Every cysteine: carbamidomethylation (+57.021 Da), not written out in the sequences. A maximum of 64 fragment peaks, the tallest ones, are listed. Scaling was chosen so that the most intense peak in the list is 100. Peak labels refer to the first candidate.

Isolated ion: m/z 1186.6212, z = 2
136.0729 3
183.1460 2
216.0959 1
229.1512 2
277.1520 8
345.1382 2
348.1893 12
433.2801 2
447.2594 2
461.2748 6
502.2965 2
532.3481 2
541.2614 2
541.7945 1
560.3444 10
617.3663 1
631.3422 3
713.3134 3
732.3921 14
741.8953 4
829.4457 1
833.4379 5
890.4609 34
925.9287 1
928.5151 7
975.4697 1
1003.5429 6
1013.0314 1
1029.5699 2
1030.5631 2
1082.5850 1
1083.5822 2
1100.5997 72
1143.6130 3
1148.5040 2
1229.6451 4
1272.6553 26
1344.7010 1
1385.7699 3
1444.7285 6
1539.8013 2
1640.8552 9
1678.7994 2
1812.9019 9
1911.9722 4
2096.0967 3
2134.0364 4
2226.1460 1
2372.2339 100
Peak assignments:
y4+	502.2965
y5+	631.3422
y7+	833.4379
y8+	890.4609
y9+	1003.5429
y10+	1100.5997
y11+	1229.6451
y13+	1444.7285
y17+	1812.9019
y18+	1911.9722
y19++	1013.0314
y20+	2096.0967
b2+	277.1520
b3+	348.1893
b4+	461.2748
b5+	560.3444
b6+	617.3663
b7+	732.3921
b8+	829.4457
b9+	928.5151
b10+	1029.5699
b11+	1143.6130
b12+	1272.6553
b15+	1539.8013
b16+	1640.8552
b21+	2226.1460
y10-H2O+	1082.5850
y10-NH3+	1083.5822
a4+	433.2801
a5+	532.3481
p+	2372.2339
int(TNE)	345.1382
int(PVTNE)	541.2614
immonium Y	136.0729
Top candidate: YLALVGDPVTNEPIGTTEQNLK
Certainty: firm, 99%
PTMs: none | Calculated mass: 2371.2271 Da | Error: +0.3 ppm | Backbone bonds with an ion: 18 of 21 | Protein: Rubrerythrin (CPM_0888, A0A1N5UCG9) | Location: 62-83 | Taxon: Cuniculiplasma divulgatum | Residues whose order the peaks leave open: Y1-L2, Q19-L21

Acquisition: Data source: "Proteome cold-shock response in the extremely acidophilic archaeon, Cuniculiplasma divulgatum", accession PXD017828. The sample under study is from Cuniculiplasma divulgatum. Cells bead-beaten in ammonium bicarbonate with protease inhibitors; RapiGest denaturation, DTT/iodoacetamide, overnight trypsin digestion; glycophosphorylase B standard spiked; nanoACQUITY UPLC with SYNAPT G2-Si label-free quantification. Sample details: strain: S5 (JCM 30642T); material: cells; medium: modified DSMZ medium 88. Digestion: trypsin.